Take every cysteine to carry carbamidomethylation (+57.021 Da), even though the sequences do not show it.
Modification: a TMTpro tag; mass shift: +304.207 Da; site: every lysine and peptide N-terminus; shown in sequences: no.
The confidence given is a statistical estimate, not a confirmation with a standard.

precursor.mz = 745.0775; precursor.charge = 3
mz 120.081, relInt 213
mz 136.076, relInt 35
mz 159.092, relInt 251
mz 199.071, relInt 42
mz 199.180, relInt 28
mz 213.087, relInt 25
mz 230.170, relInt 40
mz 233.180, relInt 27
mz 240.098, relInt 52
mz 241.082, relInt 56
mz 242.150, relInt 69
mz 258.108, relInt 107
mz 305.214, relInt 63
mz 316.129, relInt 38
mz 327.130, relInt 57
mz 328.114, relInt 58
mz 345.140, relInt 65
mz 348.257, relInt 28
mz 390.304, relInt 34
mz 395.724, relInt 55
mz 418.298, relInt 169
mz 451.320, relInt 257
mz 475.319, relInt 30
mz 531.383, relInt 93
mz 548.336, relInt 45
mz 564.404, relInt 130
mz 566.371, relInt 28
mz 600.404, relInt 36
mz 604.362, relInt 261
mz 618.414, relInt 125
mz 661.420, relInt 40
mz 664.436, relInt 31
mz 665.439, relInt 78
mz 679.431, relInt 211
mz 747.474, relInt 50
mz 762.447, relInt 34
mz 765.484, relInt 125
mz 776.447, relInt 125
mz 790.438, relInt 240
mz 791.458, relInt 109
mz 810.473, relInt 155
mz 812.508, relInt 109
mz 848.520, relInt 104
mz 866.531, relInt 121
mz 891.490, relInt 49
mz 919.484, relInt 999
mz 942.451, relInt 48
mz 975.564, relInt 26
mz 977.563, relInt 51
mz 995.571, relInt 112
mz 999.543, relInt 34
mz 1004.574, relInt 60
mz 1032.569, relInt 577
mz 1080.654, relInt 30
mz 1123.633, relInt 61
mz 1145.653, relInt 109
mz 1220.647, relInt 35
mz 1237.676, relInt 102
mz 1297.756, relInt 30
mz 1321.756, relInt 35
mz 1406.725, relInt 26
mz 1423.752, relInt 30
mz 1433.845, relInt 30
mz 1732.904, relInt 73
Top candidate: LLSFTEQNWMDLK
Confidence: high, 99%
PTMs: only the fixed ones
Intensity explained: 39%
Precursor neutral mass: 2232.211 Da
Order not fixed by the main ion series: none
Explained peaks:
mz 120.081, relInt 213, ion imm(F)
mz 136.076, relInt 35, ion ?
mz 159.092, relInt 251, ion imm(W)
mz 199.071, relInt 42, ion ?
mz 199.180, relInt 28, ion ?
mz 213.087, relInt 25, ion ?
mz 230.170, relInt 40, ion ?
mz 233.180, relInt 27, ion ?
mz 240.098, relInt 52, ion ?
mz 241.082, relInt 56, ion ?
mz 242.150, relInt 69, ion ?
mz 258.108, relInt 107, ion ?
mz 305.214, relInt 63, ion whole tag
mz 316.129, relInt 38, ion ?
mz 327.130, relInt 57, ion ?
mz 328.114, relInt 58, ion ?
mz 345.140, relInt 65, ion ?
mz 348.257, relInt 28, ion ?
mz 390.304, relInt 34, ion a1
mz 395.724, relInt 55, ion ?
mz 418.298, relInt 169, ion b1
mz 451.320, relInt 257, ion y1
mz 475.319, relInt 30, ion ?
mz 531.383, relInt 93, ion b2
mz 548.336, relInt 45, ion ?
mz 564.404, relInt 130, ion y2
mz 566.371, relInt 28, ion ?
mz 600.404, relInt 36, ion b3-H2O
mz 604.362, relInt 261, ion ?
mz 618.414, relInt 125, ion b3
mz 661.420, relInt 40, ion y3-H2O
mz 664.436, relInt 31, ion ?
mz 665.439, relInt 78, ion ?
mz 679.431, relInt 211, ion y3
mz 747.474, relInt 50, ion b4-H2O
mz 762.447, relInt 34, ion ?
mz 765.484, relInt 125, ion b4
mz 776.447, relInt 125, ion ?
mz 790.438, relInt 240, ion ?
mz 791.458, relInt 109, ion ?
mz 810.473, relInt 155, ion y4
mz 812.508, relInt 109, ion ?
mz 848.520, relInt 104, ion b5-H2O
mz 866.531, relInt 121, ion b5
mz 891.490, relInt 49, ion ?
mz 919.484, relInt 999, ion ?
mz 942.451, relInt 48, ion ?
mz 975.564, relInt 26, ion ?
mz 977.563, relInt 51, ion b6-H2O
mz 995.571, relInt 112, ion b6
mz 999.543, relInt 34, ion ?
mz 1004.574, relInt 60, ion ?
mz 1032.569, relInt 577, ion ?
mz 1080.654, relInt 30, ion ?
mz 1123.633, relInt 61, ion b7
mz 1145.653, relInt 109, ion ?
mz 1220.647, relInt 35, ion b8-NH3
mz 1237.676, relInt 102, ion b8
mz 1297.756, relInt 30, ion ?
mz 1321.756, relInt 35, ion ?
mz 1406.725, relInt 26, ion b9-NH3
mz 1423.752, relInt 30, ion b9
mz 1433.845, relInt 30, ion ?
mz 1732.904, relInt 73, ion ?

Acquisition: Sample organism: Rattus norvegicus. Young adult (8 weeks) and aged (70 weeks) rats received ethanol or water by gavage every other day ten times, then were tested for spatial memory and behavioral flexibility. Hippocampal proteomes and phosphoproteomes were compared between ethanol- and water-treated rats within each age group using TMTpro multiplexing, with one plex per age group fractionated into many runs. Experimental condition: material: hippocampus; time: aged (70 weeks old at start); tmt mix: ethanol gavage and water gavage rats; fraction: 15. Proteolytic enzyme: trypsin. Spectra from Q Exactive HF.